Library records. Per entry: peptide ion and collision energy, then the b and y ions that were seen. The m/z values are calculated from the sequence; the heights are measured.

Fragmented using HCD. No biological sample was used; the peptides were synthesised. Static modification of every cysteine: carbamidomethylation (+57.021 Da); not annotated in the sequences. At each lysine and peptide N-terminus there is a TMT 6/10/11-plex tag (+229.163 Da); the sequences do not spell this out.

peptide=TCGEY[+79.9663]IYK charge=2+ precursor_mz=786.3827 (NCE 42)
1081.517 50 (y6)
1033.426 80 (b6)
920.342 280 (b5)
895.453 80 (y4)
677.313 599 (b4)
652.423 260 (y3)
548.270 160 (b3)
539.339 749 (y2)
491.249 320 (b2)
376.276 999 (y1)
331.218 589 (b1)

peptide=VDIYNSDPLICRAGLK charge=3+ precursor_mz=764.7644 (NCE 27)
1256.771 20 (y9)
1246.652 10 (b9)
1036.515 410 (b7)
982.527 40 (y15^2)
959.009 10 (b15^2)
933.550 10 (y6)
925.014 50 (y14^2)
921.488 20 (b6)
868.472 30 (y13^2)
838.437 20 (b12^2)
834.456 20 (b5)
786.940 20 (y12^2)
729.919 10 (y11^2)
720.413 40 (b4)
628.889 999 (y9^2)
617.418 40 (y4)
557.350 50 (b3)
546.381 30 (y3)
489.360 10 (y2)
444.266 120 (b2)
376.276 70 (y1)
329.239 40 (b1)

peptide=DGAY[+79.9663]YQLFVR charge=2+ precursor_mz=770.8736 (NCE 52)
1007.407 40 (b6)
879.349 70 (b5)
825.462 20 (y6)
716.285 490 (b4)
662.398 30 (y5)
534.340 80 (y4)
473.256 999 (b3)
421.256 120 (y3)
402.219 380 (b2)
345.197 789 (b1)
274.187 150 (y2)
175.119 909 (y1)

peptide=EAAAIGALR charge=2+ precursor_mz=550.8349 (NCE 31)
926.551 230 (b8)
813.467 669 (b7)
742.457 859 (y8)
685.408 290 (b5)
671.420 180 (y7)
600.383 130 (y6)
572.324 779 (b4)
529.346 100 (y5)
501.287 290 (b3)
430.250 210 (b2)
416.262 100 (y4)
359.213 470 (b1)
288.203 50 (y2)
175.119 999 (y1)

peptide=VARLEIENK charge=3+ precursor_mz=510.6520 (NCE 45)
1154.673 125 (b8)
1040.630 89 (b7)
974.572 143 (y6)
861.488 196 (y5)
798.503 178 (b5)
732.445 357 (y4)
619.361 714 (y3)
601.359 321 (y8^2)
577.840 89 (b8^2)
556.377 71 (b3)
520.819 268 (b7^2)
490.319 874 (y2)
456.297 36 (b6^2)
400.276 624 (b2)
399.755 535 (b5^2)
376.276 999 (y1)
329.239 749 (b1)
310.184 89 (y3^2)
278.692 482 (b3^2)

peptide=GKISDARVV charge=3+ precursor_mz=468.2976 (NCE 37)
759.436 10 (y7)
646.352 30 (y6)
515.818 130 (b6^2)
480.300 999 (b5^2)
444.293 859 (y4)
422.786 60 (b4^2)
379.270 50 (b3^2)
373.256 10 (y3)
322.728 50 (b2^2)
287.192 20 (b1)
217.155 60 (y2)
118.086 50 (y1)

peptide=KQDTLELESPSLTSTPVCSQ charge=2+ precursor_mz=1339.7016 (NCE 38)
1502.847 250 (b9)
1415.815 450 (b8)
1286.772 330 (b7)
1173.688 689 (b6)
1044.645 220 (b5)
951.035 80 (b13^2)
931.561 220 (b4)
900.511 60 (b12^2)
843.969 330 (b11^2)
830.514 999 (b3)
800.453 80 (b10^2)
715.487 130 (b2)
691.308 160 (y6)
590.260 899 (y5)
493.208 70 (y4)
394.139 799 (y3)
234.108 270 (y2)
147.076 310 (y1)

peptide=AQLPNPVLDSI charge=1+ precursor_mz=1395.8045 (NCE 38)
1177.678 20 (b9)
1062.651 10 (b8)
949.567 40 (b7)
850.498 40 (b6)
753.446 220 (b5)
643.366 50 (y6)
639.403 30 (b4)
542.350 460 (b3)
429.266 999 (b2)
334.161 10 (y3)
301.207 260 (b1)
219.134 20 (y2)

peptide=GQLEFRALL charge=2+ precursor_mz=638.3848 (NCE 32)
989.578 40 (y8)
861.519 60 (y7)
804.445 80 (b5)
748.435 50 (y6)
657.377 999 (b4)
619.393 719 (y5)
572.837 370 (b8^2)
528.334 200 (b3)
516.295 180 (b7^2)
495.293 30 (y8^2)
480.777 490 (b6^2)
472.324 20 (y4)
415.250 180 (b2)
316.223 20 (y3)
287.192 100 (b1)
245.186 100 (y2)
132.102 30 (y1)

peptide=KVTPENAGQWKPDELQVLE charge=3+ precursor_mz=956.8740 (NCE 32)
1383.800 60 (b9)
1304.739 80 (b17^2)
1299.736 40 (y9)
1255.205 380 (b16^2)
1198.720 60 (b7)
1191.175 260 (b15^2)
1134.633 160 (b14^2)
1127.682 60 (b6)
1070.112 120 (b13^2)
1013.640 60 (b5)
964.072 999 (b11^2)
942.478 60 (y8)
787.544 160 (b3)
785.443 240 (b10^2)
692.403 519 (b9^2)
686.497 80 (b2)
628.374 200 (b8^2)
599.863 260 (b7^2)
587.428 100 (b1)
564.345 260 (b6^2)
507.323 160 (b5^2)
488.271 40 (y4)
394.276 240 (b3^2)
360.213 40 (y3)
343.752 40 (b2^2)
294.218 20 (b1^2)
261.145 340 (y2)
148.060 120 (y1)